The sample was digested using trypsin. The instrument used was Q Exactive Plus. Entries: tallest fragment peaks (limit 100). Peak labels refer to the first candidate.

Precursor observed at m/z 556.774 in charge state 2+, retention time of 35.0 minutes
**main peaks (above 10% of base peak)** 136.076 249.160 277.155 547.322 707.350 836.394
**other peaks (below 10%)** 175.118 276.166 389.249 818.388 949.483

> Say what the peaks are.
* 175.12 = y1
* 276.17 = y2
* 389.25 = y3
* 547.32 = y5
* 707.35 = y6
* 836.39 = y7
* 949.48 = y8
* 277.16 = b2
* 818.39 = y7-H2O
* 249.16 = a2
* 136.08 = immonium Y

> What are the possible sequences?
YLEC(+57.02)SALTR (0.99)

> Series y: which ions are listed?
y1, y2, y3, y5, y6, y7 and y8.

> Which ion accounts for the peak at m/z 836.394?
Identity of m/z 836.394: y7 - the last 7 residues (ECSALTR), charge 1+.

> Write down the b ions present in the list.
b2.